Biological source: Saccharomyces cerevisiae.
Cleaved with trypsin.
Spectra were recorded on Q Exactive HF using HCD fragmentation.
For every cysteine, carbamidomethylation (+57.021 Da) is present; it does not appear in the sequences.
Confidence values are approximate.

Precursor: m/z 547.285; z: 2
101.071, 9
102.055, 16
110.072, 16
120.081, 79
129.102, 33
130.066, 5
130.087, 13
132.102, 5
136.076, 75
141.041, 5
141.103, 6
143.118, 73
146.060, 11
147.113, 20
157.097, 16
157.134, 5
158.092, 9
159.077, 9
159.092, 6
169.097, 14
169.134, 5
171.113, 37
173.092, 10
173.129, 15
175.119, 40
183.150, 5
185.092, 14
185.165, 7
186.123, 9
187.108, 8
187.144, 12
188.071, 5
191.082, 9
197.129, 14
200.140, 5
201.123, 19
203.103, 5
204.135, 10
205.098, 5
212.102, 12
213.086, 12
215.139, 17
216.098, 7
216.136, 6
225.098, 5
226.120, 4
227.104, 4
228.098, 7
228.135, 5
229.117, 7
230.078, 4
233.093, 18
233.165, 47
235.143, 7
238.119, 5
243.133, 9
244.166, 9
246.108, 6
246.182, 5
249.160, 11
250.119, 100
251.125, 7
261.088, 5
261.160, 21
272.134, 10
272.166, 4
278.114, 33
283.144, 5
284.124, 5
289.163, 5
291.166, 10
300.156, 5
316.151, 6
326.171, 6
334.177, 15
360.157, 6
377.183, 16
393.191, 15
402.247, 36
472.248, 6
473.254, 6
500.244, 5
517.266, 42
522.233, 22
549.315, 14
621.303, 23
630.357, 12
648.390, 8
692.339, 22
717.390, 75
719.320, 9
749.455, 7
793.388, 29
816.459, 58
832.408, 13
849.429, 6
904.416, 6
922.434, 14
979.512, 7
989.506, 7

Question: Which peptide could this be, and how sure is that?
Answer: NYVSIDINR
ID confidence: 99%

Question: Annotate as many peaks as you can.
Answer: y1 at 175.119, y2 at 289.163, y3 at 402.247, y5 at 630.357, y6 at 717.390, y7 at 816.459, b2 at 278.114, b3 at 377.183, y1-NH3 at 158.092, y2-NH3 at 272.134, y4-NH3 at 500.244, b2-NH3 at 261.088, b3-NH3 at 360.157, a2 at 250.119, int. SID at 316.151, imm. Y at 136.076